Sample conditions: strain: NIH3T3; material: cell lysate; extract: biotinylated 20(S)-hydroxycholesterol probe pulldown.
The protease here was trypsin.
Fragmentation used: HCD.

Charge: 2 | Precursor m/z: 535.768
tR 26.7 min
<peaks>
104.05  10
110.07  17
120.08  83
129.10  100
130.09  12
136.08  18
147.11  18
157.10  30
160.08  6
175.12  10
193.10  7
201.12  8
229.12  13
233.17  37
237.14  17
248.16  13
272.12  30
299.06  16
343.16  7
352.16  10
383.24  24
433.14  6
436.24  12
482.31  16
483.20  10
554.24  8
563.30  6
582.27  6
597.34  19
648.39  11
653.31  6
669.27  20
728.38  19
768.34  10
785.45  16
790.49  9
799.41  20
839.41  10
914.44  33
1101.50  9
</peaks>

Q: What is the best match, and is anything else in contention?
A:
* (+43.01)-IDAMDVHVK	probable

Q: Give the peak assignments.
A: imm. M at 104.05; imm. H at 110.07; a_1 at 129.10; y_1-NH3 at 130.09; y_1 at 147.11; b_1 at 157.10; internal VH at 237.14; b_2 at 272.12; b_3 at 343.16; internal DVH at 352.16; y_3 at 383.24; internal DAMD at 433.14; y_4 at 482.31; internal MDVH at 483.20; y_5 at 597.34; y_6 at 728.38; y_7 at 799.41; y_8 at 914.44

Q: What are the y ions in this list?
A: y1, y3, y4, y5, y6, y7 and y8.

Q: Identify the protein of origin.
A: Prolow-density lipoprotein receptor-related protein 1 (Lrp1, Q91ZX7), residues 3903 to 3911.

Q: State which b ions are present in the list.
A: b1, b2 and b3.

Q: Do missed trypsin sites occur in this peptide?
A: No missed sites.